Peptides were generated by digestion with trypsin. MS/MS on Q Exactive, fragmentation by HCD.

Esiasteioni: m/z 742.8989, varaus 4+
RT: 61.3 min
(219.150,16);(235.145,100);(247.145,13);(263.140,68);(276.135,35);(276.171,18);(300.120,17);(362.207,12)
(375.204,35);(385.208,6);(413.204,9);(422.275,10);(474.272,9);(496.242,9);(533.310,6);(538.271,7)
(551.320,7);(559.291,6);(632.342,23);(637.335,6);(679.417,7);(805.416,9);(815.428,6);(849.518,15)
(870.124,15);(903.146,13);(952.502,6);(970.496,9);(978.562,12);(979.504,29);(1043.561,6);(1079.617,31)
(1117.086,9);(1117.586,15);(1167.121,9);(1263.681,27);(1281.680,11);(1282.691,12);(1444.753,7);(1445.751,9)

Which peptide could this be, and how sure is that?
VYVFQVFKPSDLTYW[Oxidation]TEGLKEFKK
ID confidence: very likely

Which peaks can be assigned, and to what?
422.275 = y3 +FKK, 551.320 = y4 +E, 679.417 = y5 +K, 849.518 = y7 +GL, 978.562 = y8 +E, 1079.617 = y9 +T, 1281.680 = y10 +W[Oxidation], 1444.753 = y11 +Y, 979.504 = y16^2, 1043.561 = y17^2 +K, 1117.086 = y18^2 +F, 263.140 = b2 +VY, 362.207 = b3 +V, 637.335 = b5 +FQ, 533.310 = y4-H2O, 1263.681 = y10-H2O, 632.342 = y10-H2O^2, 970.496 = y16-H2O^2, 235.145 = a2, 219.150 = internal-VF-CO, 247.145 = internal-VF, 276.135 = internal-FQ, 276.171 = internal-FK, 300.120 = internal-PSD, 375.204 = internal-VFQ, 413.204 = internal-PSDL, 474.272 = internal-VFQV, 538.271 = internal-YVFQ, 1117.586 = y18^2 M+1, 1282.691 = y10 M+1, 1445.751 = y11 M+1

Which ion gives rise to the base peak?
Peak at m/z 235.145, assigned a2: the first 2 residues (VY), charge 1+, minus CO.